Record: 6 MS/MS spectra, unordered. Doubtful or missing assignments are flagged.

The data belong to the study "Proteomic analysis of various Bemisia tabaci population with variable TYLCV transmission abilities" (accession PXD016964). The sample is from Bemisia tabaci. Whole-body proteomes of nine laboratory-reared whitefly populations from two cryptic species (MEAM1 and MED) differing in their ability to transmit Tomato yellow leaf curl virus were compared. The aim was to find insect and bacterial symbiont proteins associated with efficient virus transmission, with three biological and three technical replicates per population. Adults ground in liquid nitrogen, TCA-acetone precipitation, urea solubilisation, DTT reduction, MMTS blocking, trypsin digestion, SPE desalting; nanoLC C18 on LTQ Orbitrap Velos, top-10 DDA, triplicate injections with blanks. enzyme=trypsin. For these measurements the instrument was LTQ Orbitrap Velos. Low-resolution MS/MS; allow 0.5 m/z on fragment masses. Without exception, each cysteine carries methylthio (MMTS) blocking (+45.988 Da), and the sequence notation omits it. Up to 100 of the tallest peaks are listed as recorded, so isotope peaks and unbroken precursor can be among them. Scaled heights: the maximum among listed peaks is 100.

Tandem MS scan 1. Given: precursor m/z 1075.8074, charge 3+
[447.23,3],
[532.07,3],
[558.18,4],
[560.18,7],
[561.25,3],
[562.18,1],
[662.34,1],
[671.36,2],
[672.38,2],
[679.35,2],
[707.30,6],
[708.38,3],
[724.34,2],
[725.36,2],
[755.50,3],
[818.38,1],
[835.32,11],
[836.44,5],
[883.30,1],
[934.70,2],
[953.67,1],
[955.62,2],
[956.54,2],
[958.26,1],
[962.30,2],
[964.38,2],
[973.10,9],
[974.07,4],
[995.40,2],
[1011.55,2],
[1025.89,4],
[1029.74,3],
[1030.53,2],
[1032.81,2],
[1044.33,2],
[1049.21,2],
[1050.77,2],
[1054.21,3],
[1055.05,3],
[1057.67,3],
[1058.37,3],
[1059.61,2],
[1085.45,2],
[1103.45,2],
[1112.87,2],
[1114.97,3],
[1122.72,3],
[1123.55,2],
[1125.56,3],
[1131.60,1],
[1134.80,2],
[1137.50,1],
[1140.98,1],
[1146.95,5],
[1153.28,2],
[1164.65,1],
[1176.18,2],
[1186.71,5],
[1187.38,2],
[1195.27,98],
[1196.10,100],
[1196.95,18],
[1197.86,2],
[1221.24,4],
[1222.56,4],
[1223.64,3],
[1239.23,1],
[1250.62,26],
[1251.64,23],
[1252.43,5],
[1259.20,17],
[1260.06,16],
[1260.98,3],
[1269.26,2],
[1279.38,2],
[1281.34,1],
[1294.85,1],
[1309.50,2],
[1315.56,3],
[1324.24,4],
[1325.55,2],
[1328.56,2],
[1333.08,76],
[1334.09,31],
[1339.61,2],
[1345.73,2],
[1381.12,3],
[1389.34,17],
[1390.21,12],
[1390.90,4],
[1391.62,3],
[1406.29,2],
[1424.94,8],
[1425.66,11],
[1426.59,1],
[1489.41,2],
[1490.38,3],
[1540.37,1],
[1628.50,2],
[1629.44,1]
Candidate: CPEALFQPSFLGM(ox)EACGIHETTYNSIMK
Confidence: good, 90%
Mods: oxidation on M13 | Observed mass: 3224.400 Da
Annotation: 447.23 [b4], 560.18 [b5], 561.25 [b5 13C], 707.30 [b6], 708.38 [b6 13C], 755.50 [y6], 835.32 [b7], 836.44 [b7 13C], 1196.10 [y21++], 1425.66 [y25++], 1490.38 [y26++]

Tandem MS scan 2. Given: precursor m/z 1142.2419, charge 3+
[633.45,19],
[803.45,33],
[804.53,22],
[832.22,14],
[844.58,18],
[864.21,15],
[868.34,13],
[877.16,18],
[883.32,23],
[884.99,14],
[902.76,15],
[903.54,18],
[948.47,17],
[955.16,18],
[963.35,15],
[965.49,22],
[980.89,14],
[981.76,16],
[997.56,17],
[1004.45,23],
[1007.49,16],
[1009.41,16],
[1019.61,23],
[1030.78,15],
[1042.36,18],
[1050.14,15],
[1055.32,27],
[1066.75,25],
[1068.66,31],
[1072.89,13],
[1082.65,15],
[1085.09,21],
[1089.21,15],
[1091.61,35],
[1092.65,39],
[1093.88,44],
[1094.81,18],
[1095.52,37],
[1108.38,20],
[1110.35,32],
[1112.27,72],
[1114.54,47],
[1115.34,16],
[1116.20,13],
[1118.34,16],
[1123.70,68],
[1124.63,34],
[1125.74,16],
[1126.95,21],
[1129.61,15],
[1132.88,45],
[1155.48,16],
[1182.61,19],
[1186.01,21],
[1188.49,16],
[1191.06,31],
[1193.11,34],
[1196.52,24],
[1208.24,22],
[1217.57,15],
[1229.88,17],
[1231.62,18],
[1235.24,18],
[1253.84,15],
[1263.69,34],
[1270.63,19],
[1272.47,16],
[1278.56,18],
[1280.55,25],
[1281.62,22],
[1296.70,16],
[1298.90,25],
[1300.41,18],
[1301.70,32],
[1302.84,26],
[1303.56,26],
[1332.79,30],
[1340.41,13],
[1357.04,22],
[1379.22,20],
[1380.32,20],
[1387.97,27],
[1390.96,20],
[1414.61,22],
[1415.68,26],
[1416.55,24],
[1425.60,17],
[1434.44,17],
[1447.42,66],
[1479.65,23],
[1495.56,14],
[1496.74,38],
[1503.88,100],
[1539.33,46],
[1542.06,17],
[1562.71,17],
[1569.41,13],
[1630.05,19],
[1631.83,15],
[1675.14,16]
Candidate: not identified
Observed mass: 3423.704 Da

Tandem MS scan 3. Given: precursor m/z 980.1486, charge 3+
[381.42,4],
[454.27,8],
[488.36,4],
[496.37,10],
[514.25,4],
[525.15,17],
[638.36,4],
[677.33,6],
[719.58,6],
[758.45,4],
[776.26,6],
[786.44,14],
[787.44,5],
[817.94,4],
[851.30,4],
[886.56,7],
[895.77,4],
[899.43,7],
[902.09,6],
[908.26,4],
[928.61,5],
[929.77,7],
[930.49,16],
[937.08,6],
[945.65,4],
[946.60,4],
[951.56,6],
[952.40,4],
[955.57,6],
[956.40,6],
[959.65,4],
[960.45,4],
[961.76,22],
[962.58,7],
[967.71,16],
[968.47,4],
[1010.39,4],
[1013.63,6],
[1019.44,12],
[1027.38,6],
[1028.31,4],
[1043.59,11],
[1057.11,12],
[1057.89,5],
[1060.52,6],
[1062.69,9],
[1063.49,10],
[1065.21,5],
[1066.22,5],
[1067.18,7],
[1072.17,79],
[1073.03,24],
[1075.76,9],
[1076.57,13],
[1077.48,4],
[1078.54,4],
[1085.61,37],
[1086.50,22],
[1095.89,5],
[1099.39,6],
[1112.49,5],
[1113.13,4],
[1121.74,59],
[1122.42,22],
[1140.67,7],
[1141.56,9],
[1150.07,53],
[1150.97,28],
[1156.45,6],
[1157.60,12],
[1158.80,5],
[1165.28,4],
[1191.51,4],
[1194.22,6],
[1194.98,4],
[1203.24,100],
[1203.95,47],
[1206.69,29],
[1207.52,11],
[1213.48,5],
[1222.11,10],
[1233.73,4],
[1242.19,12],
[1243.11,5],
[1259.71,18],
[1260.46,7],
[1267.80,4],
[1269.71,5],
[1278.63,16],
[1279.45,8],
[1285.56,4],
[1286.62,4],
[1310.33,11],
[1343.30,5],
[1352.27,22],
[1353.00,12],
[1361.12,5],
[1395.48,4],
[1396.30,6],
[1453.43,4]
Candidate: ESTTLYVGNLSFHTTEEQIYELFSK isolated at M+2
Confidence: firm, 99%
Mods: none | Observed mass: 2937.424 Da (M+2 peak)
Annotation: 677.33 [b6-H2O], 786.44 [y6], 787.44 [y6 13C], 851.30 [b8], 886.56 [y14++], 899.43 [y7], 955.57 [b17++], 1019.44 [b18++], 1043.59 [y17++], 1060.52 [b10-H2O], 1072.17 [y18++], 1121.74 [y19++], 1156.45 [y9], 1157.60 [b20++], 1203.24 [y20++], 1222.11 [b21++], 1259.71 [y21++], 1278.63 [b22++], 1285.56 [y10], 1286.62 [y10 13C], 1310.33 [y22++], 1352.27 [b23++]

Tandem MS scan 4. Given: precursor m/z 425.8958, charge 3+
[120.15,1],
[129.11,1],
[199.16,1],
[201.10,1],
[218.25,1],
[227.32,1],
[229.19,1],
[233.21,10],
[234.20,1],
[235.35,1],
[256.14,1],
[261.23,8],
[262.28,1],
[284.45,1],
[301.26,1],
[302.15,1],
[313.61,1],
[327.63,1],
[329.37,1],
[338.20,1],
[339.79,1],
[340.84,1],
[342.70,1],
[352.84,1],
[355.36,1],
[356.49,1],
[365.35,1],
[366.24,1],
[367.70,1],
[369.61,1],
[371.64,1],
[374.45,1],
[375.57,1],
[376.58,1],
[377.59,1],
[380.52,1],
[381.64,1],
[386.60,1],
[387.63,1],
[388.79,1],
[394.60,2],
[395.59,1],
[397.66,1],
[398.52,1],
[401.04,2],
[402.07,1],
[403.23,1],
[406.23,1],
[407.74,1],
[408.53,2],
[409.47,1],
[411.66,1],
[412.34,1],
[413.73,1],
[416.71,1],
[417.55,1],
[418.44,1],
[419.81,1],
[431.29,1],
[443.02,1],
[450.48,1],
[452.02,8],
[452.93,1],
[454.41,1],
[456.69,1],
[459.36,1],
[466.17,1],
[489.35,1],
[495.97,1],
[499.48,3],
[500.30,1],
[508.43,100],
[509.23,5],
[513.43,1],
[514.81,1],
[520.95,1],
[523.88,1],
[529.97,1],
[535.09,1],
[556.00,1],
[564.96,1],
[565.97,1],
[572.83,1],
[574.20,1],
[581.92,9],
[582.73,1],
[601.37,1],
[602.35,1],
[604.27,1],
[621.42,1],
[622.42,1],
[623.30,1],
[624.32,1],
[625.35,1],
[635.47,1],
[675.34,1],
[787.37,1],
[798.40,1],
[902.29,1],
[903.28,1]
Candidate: LFIN(deam)GEFVHAK
Confidence: fair, 65%
Other possibilities: other (speculative, 35%)
Observed mass: 1274.666 Da
Annotation: 233.21 [a2], 261.23 [b2], 452.02 [y8++], 499.48 [y9-H2O++], 508.43 [y9++], 581.92 [y10++]

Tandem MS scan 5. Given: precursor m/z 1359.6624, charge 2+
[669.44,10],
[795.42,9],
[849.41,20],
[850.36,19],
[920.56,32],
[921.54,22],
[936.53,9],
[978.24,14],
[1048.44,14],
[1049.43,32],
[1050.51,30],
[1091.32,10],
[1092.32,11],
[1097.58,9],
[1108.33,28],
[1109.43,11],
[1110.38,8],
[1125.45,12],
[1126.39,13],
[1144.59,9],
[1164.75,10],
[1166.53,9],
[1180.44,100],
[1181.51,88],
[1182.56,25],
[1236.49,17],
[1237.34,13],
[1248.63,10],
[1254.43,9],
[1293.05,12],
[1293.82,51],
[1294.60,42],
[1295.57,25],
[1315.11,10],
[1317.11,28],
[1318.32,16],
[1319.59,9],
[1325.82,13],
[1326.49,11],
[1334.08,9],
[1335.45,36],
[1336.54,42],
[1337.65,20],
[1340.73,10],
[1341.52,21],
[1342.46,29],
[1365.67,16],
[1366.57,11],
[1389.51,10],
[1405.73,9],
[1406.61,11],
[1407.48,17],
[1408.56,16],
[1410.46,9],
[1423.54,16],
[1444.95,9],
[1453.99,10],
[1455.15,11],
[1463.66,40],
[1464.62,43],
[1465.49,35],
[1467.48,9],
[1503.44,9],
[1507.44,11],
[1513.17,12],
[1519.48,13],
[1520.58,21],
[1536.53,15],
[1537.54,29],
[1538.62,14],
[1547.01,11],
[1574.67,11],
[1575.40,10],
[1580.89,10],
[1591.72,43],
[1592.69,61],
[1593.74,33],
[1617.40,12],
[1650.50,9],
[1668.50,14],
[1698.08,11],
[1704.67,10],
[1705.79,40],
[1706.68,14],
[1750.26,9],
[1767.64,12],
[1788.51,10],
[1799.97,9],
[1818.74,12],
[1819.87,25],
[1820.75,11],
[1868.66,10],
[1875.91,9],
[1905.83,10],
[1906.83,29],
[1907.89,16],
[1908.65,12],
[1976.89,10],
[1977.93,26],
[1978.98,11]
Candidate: GEFYNEASN(deam)LQVAIMEAYQAGLIGK isolated at M+1
Confidence: tentative, 50%
Other possibilities: GEFYN(deam)EASNLQVAIMEAYQAGLIGK isolated at M+1 (speculative, 30%); GEFYNEASNLQ(deam)VAIMEAYQAGLIGK isolated at M+1 (speculative, 5%)
Observed mass: 2717.310 Da (M+1 peak)
Annotation (top candidate): 849.41 [y8], 920.56 [y9], 921.54 [y9 13C], 1049.43 [y10], 1108.33 [b10-H2O], 1109.43 [b10-H2O 13C], 1126.39 [b10], 1180.44 [y11], 1181.51 [y11 13C], 1236.49 [b11-H2O], 1254.43 [b11], 1335.45 [b12-H2O], 1407.48 [b13-NH3], 1408.56 [b13-NH3 13C], 1463.66 [y14], 1464.62 [y14 13C], 1520.58 [b14-NH3], 1537.54 [b14], 1538.62 [b14 13C], 1574.67 [y15-NH3], 1591.72 [y15], 1704.67 [y16], 1819.87 [y17], 1820.75 [y17 13C], 1868.66 [b17], 1906.83 [y18], 1907.89 [y18 13C], 1977.93 [y19], 1978.98 [y19 13C]

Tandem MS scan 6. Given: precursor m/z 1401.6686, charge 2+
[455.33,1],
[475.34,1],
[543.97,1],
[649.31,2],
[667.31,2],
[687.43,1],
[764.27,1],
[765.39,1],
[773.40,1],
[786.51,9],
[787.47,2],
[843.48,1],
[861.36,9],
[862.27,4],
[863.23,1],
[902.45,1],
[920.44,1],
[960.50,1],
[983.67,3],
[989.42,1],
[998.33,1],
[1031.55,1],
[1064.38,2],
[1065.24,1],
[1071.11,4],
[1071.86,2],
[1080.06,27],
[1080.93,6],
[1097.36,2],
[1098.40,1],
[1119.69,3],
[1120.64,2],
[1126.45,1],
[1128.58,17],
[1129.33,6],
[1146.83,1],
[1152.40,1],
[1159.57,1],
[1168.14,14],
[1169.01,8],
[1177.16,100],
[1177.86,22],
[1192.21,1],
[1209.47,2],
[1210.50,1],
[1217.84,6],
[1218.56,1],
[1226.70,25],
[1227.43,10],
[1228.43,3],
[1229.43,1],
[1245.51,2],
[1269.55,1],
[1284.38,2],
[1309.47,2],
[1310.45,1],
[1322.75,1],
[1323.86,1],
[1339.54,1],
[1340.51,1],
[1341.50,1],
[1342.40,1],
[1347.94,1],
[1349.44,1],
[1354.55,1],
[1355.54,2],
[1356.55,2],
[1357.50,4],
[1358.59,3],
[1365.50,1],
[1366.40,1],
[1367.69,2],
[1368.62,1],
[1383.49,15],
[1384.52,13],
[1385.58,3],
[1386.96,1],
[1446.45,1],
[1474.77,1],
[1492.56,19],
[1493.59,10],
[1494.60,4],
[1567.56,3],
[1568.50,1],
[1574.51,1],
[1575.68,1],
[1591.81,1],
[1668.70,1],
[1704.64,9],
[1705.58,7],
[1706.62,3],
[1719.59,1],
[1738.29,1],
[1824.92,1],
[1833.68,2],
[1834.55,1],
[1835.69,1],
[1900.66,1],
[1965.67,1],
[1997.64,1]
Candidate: SFDVPPPPMEPDHKYYDVIVNDAR isolated at M+1
Confidence: firm, 99%
Mods: none | Observed mass: 2801.323 Da (M+1 peak)
Annotation: 786.51 [y7], 787.47 [y7 13C], 1064.38 [y9], 1065.24 [y9 13C], 1071.11 [y18-H2O++], 1080.06 [y18++], 1128.58 [y19++], 1168.14 [y20-H2O++], 1177.16 [y20++], 1226.70 [y21++], 1227.43 [y10], 1228.43 [y10 13C], 1309.47 [b12], 1310.45 [b12 13C], 1357.50 [y23++], 1492.56 [y12], 1493.59 [y12 13C], 1704.64 [y14], 1705.58 [y14 13C]